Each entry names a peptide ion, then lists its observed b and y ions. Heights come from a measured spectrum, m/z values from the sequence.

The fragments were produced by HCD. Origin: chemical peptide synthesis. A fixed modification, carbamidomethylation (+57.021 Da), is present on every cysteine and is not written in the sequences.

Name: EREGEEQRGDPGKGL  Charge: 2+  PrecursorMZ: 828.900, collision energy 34
286.151   0.035 b2+
317.218   0.035 y3+
374.240   0.012 y4+
415.194   0.023 b3+
471.293   0.360 y5+
507.734   0.012 b8++
593.758   1.000 b10++
601.258   0.035 b5+
730.300   0.047 b6+
734.842   0.023 b13++
764.379   0.093 y14++
927.501   0.058 y9+
1014.460   0.035 b8+
1056.543   0.023 y10+
1186.508   0.151 b10+

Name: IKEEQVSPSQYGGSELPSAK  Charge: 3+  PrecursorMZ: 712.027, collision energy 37
147.113   0.040 y1+
218.150   0.090 y2+
242.186   0.040 b2+
305.182   0.080 y3+
371.229   0.030 b3+
402.235   1.000 y4+
407.719   0.020 b7++
456.245   0.020 b8++
500.271   0.020 b4+
515.319   0.170 y5+
628.330   0.050 b5+
644.361   0.050 y6+
660.825   0.010 y13++
702.344   0.010 b13++
727.398   0.110 b6+
731.393   0.070 y7+
788.415   0.150 y8+
814.430   0.150 b7+
845.436   0.430 y9+
998.515   0.040 b9+
1008.500   0.160 y10+
1126.574   0.070 b10+
1136.558   0.020 y11+
1223.590   0.030 y12+

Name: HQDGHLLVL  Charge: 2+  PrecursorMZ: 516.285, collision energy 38
132.102   0.170 y1+
231.170   0.160 y2+
266.125   0.060 b2+
288.120   1.000 b5++
344.662   0.570 b6++
381.152   0.040 b3+
401.204   0.100 b7++
438.173   0.140 b4+
575.232   1.000 b5+
688.316   0.200 b6+
801.400   0.040 b7+

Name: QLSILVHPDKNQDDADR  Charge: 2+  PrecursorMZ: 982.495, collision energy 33
175.119   0.330 y1+
242.150   0.180 b2+
329.182   0.120 b3+
361.183   0.280 y3+
442.266   0.130 b4+
476.210   0.250 y4+
555.350   0.120 b5+
587.260   0.080 y10++
591.237   0.030 y5+
654.419   0.070 b6+
655.790   0.230 y11++
705.324   0.040 y12++
719.295   0.030 y6+
761.866   0.110 y13++
791.477   0.150 b7+
818.408   0.060 y14++
833.338   0.070 y7+
861.924   0.100 y15++
918.466   0.030 y16++
961.433   0.310 y8+
1003.557   0.020 b9+
1076.460   0.090 y9+
1173.513   1.000 y10+
1310.572   0.480 y11+
1409.640   0.180 y12+
1488.781   0.020 b13+
1522.724   0.080 y13+
1603.807   0.020 b14+
1635.808   0.020 y14+
1722.841   0.020 y15+
1789.871   0.020 b16+

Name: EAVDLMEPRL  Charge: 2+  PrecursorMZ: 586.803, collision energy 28
132.102   0.050 y1+
201.087   0.380 b2+
288.203   0.010 y2+
300.155   0.060 b3+
379.715   0.030 y6++
385.256   0.620 y3+
415.182   0.110 b4+
486.763   0.020 y8++
514.298   0.440 y4+
528.266   0.060 b5+
645.339   0.930 y5+
659.307   0.020 b6+
758.423   0.460 y6+
873.450   1.000 y7+
972.518   0.320 y8+
1043.555   0.030 y9+

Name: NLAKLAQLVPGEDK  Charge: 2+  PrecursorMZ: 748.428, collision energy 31
147.113   0.068 y1+
228.134   0.162 b2+
262.140   0.095 y2+
299.171   0.149 b3+
427.266   0.041 b4+
448.204   0.027 y4+
540.350   0.135 b5+
545.257   1.000 y5+
599.346   0.095 y11++
611.388   0.081 b6+
634.864   0.108 y12++
644.325   0.095 y6+
739.446   0.081 b7+
757.409   0.068 y7+
852.530   0.081 b8+
885.468   0.081 y8+
951.599   0.270 b9+
956.505   0.230 y9+
1069.589   0.216 y10+
1197.684   0.095 y11+
1234.715   0.027 b12+
1268.721   0.081 y12+

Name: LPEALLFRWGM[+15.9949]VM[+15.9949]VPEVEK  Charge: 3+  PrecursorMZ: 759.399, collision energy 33
147.113   0.340 y1+
211.144   0.510 b2+
276.155   0.280 y2+
340.187   0.230 b3+
375.224   0.280 y3+
411.224   0.460 b4+
524.308   0.210 b5+
601.319   1.000 y5+
637.392   0.020 b6+
665.852   0.020 b11++
700.388   0.410 y6+
715.387   0.080 b12++
746.868   0.070 y12++
788.904   0.240 b13++
820.402   0.380 y13++
838.439   0.030 b14++
847.423   0.110 y7+
876.944   0.360 y14++
933.486   0.280 y15++
946.491   0.060 y8+
969.005   0.450 y16++
1033.526   0.430 y17++
1082.052   0.070 y18++

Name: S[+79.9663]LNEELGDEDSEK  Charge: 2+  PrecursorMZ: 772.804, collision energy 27
147.113   0.060 y1+
276.155   0.040 y2+
281.090   0.050 b2+
363.187   0.100 y3+
395.133   0.060 b3+
478.214   0.100 y4+
511.220   0.010 y9++
524.175   0.060 b4+
575.741   0.010 y10++
607.257   0.140 y5+
632.762   0.070 y11++
653.218   0.050 b5+
689.304   0.010 y12++
722.284   0.130 y6+
779.305   1.000 y7+
892.389   0.680 y8+
1021.432   0.420 y9+
1150.475   0.480 y10+
1264.518   0.160 y11+